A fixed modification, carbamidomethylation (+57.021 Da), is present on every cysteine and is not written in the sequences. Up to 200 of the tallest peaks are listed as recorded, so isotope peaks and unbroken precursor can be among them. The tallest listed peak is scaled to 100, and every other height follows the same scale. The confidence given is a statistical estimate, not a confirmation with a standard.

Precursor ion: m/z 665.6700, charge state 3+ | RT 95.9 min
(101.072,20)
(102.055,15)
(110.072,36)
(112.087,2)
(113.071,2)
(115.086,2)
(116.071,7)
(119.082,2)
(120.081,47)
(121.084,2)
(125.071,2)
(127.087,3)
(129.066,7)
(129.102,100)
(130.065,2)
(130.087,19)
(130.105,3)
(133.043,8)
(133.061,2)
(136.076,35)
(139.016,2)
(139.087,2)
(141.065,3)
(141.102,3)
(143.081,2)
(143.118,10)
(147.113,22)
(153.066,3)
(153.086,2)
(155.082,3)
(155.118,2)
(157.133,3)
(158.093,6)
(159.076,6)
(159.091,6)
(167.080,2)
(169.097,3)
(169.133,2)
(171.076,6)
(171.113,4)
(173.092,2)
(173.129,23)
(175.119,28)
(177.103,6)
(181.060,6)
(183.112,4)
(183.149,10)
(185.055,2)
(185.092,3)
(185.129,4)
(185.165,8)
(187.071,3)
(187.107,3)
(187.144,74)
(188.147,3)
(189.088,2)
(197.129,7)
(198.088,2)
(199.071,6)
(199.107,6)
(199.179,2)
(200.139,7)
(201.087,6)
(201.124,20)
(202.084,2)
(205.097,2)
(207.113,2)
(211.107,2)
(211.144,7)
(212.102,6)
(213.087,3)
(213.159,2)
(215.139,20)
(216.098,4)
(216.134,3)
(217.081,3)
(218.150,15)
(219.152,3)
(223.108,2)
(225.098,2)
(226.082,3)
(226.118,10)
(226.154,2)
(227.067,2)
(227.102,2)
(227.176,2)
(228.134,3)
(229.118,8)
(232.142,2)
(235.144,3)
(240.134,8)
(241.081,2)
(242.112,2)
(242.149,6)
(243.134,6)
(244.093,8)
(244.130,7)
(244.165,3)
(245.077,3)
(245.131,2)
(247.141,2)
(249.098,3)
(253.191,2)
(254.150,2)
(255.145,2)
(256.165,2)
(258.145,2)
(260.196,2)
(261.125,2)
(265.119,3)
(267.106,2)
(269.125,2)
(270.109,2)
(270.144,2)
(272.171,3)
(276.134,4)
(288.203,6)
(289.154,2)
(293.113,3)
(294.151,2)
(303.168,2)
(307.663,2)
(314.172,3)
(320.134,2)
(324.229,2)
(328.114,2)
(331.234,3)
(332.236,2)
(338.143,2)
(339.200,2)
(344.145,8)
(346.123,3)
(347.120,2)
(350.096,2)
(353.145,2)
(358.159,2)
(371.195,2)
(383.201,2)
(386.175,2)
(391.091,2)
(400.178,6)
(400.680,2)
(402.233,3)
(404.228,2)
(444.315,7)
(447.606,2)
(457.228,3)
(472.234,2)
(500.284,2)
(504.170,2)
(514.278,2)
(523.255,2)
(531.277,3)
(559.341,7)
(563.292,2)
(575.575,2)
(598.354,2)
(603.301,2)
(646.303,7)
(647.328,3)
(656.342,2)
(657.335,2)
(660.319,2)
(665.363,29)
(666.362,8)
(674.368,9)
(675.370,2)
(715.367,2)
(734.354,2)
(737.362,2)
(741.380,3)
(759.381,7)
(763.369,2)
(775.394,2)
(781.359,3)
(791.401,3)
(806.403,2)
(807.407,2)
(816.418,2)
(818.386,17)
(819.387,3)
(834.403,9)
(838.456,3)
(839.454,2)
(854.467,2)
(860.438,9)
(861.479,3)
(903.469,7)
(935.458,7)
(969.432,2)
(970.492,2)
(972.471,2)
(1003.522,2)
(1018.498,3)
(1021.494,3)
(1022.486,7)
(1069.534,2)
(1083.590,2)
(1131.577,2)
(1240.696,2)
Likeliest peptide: TLSSKVEDLSTCN(+0.98)DLIAK - very high, 99%
Modifications: deamidation on N13
Precursor mass error: +0.2 ppm
Share of listed intensity explained: 35%
Bond coverage: 11 of 17
From protein: Oxysterol-binding protein 1 (OSBP, P22059)
Position in protein: 213-230
Protein's organism: Homo sapiens
Residues whose order the peaks leave open: T1-L2, S3-D8
Explained peaks: 102.055 -> Imm-E, 129.102 -> y1-H2O, 130.087 -> y1-NH3, 130.105 -> y1-H2O M+1, 133.043 -> Imm-C(cam), 147.113 -> y1, 187.144 -> a2, 188.147 -> a2 M+1, 197.129 -> b2-H2O, 200.139 -> y2-H2O, 201.124 -> y2-NH3, 215.139 -> b2, 218.150 -> y2, 219.152 -> y2 M+1, 303.168 -> internal SSK, 331.234 -> y3, 344.145 -> internal VED, 358.159 -> internal EDL, 371.195 -> b4-H2O, 391.091 -> internal CN(+0.98)D, 402.233 -> internal SSKV, 444.315 -> y4, 457.228 -> internal VEDL, 559.341 -> y5, 598.354 -> b6-H2O, 674.368 -> y6, 675.370 -> y6 M+1, 834.403 -> y7, 860.438 -> b8, 935.458 -> y8, 1022.486 -> y9

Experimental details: The specimen is from Homo sapiens. The study profiles proteomes of primary human endothelial cells and fibroblasts activated with interleukin 1-beta, fractionated into secreted, cytoplasmic and nuclear proteins, to define cell type-specific inflammatory signatures. This dataset holds the cytoplasmic fraction of untreated (control) normal human dermal fibroblasts, with biological and technical replicates. Experimental condition: material: primary fibroblasts; treatment: untreated control; extract: cytoplasmic fraction; method: LC-MS/MS data-dependent, Q Exactive, label-free. Proteins were digested with trypsin. Fragmentation by HCD.